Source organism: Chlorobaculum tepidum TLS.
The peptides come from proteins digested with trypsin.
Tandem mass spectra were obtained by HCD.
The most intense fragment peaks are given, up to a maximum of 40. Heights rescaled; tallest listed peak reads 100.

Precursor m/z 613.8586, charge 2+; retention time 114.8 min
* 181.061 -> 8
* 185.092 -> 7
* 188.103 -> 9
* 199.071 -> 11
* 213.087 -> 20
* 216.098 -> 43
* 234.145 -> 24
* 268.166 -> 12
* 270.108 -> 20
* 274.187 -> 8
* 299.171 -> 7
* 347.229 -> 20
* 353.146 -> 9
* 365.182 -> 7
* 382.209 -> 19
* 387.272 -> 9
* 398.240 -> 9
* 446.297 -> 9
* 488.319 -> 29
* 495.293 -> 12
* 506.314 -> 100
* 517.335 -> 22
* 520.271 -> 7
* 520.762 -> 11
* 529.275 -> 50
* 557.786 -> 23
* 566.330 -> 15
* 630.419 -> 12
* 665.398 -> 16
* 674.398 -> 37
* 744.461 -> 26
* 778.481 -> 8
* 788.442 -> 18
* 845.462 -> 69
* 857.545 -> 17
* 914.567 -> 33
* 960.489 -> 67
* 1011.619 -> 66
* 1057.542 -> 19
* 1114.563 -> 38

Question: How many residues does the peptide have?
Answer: Residue count: 12.

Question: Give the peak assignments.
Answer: 234.15 (y2 +SK); 347.23 (y3 +L); 446.30 (y4 +V); 517.34 (y5 +A); 630.42 (y6 +I); 744.46 (y7 +N); 857.55 (y8 +L); 914.57 (y9 +G); 1011.62 (y10 +P); 506.31 (y10++); 216.10 (b2 +TN); 199.07 (b2-NH3); 353.15 (b4-NH3); 188.10 (a2); 299.17 (int NIA); 382.21 (int NPGL); 398.24 (int GLNI); 495.29 (int PGLNI); 566.33 (int PGLNIA)

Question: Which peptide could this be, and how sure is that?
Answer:
  TNPGLNIAVLSK: 99%
Probable co-eluting peptide: IGPDGNWTLVR/2 at m/z 614.33, with 268.17 (b3); 274.19 (y2); 387.27 (y3); 488.32 (y4); 674.40 (y5); 788.44 (y6); 845.46 (y7); 960.49 (y8); 1057.54 (y9); 1114.56 (y10)